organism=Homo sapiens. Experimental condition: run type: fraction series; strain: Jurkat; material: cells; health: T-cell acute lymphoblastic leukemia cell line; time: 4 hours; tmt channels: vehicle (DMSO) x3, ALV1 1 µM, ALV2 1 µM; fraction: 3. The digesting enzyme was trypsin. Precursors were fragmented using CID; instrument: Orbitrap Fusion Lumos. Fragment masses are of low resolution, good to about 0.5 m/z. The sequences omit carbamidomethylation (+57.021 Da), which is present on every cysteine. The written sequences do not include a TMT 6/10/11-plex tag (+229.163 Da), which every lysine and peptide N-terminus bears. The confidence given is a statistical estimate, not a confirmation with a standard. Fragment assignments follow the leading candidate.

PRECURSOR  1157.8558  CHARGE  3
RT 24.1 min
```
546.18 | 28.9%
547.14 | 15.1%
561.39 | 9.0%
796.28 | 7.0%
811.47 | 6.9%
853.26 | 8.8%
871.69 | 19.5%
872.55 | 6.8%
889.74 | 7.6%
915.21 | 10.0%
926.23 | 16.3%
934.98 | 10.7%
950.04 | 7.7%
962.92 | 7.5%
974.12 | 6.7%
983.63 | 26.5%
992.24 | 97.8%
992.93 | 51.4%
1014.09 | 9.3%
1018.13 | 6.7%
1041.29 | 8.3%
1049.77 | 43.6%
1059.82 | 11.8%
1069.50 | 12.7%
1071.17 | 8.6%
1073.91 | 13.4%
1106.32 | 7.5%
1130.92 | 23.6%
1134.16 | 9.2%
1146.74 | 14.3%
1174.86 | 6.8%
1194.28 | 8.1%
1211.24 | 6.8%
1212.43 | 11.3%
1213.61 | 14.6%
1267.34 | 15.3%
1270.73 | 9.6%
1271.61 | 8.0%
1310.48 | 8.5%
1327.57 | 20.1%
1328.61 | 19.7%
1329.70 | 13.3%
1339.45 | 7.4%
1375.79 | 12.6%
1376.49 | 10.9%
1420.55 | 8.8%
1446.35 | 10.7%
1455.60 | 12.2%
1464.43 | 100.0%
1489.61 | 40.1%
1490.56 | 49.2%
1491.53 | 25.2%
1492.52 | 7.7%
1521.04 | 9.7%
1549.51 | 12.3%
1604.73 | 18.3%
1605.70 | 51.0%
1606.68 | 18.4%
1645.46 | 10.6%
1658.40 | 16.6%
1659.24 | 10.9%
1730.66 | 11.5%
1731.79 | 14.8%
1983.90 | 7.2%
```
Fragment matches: {"y3": 561.39, "y5": 811.47, "y9": 1069.50, "y11": 1213.61, "y13": 1327.57, "y14": 1490.56, "y16": 1604.73, "y17 2+": 871.69, "y18 2+": 915.21, "y20 2+": 992.24, "y22 2+": 1130.92, "y29 2+": 1420.55, "y31 2+": 1521.04, "y32 2+": 1549.51, "b4": 546.18, "b6": 796.28, "b7": 853.26, "b12": 1212.43, "b14": 1489.61, "b17": 1730.66, "b19 2+": 962.92, "y27 2+ or y13-NH3": 1310.48, "y13 isotope": 1328.61, "y14 isotope": 1491.53, "b17 isotope": 1731.79}
Match: SGGN[Deamidated]SYGSGGASYNPGSHGGYGGGSGGGSSYQGK
How sure: uncertain, 50%
Other candidates: SGGNSYGSGGASYN[Deamidated]PGSHGGYGGGSGGGSSYQGK, uncertain, 45%
Localization is not certain.
From protein: Interleukin enhancer-binding factor 3 (ILF3, Q12906); Species: Homo sapiens